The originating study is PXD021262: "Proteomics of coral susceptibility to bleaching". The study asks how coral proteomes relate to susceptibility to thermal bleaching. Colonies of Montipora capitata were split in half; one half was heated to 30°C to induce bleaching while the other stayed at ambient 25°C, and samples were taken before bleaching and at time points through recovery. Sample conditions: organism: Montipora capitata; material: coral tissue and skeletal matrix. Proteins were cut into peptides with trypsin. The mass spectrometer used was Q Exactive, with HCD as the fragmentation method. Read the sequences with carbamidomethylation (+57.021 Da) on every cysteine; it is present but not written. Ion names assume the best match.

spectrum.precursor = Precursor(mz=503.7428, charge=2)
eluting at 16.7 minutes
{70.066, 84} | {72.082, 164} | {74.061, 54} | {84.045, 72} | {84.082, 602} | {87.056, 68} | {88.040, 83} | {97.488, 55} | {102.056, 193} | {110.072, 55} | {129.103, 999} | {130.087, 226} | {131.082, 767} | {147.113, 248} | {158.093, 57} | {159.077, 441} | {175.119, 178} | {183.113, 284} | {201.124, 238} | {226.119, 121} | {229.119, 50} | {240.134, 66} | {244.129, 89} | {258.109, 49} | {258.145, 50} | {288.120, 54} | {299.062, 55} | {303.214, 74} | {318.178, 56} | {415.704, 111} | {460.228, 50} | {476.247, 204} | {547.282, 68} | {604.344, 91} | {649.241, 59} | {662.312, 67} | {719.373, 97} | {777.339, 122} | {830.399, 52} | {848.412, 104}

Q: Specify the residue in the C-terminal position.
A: It is lysine (K).

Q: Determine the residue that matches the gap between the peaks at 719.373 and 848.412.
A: That is a gap of 129.039, so it matches glutamate (E) (residue mass 129.043).

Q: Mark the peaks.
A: 147.113 is y(1), 318.178 is y(3), 476.247 is y(5), 604.344 is y(6), 719.373 is y(7), 848.412 is y(8), 460.228 is y(9)++, 159.077 is b(2), 288.120 is b(3), 129.103 is y(1)-H2O, 130.087 is y(1)-NH3, 244.129 is y(2)-NH3, 830.399 is y(8)-H2O, 415.704 is y(8)-H2O++, 131.082 is a(2), 74.061 is Imm-T, 84.045 is Imm-E-H2O, 84.082 is Imm-K-NH3, 87.056 is Imm-N, 88.040 is Imm-D, 102.056 is Imm-E

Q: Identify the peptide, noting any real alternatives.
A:
#1 SAEDKGTGNK	high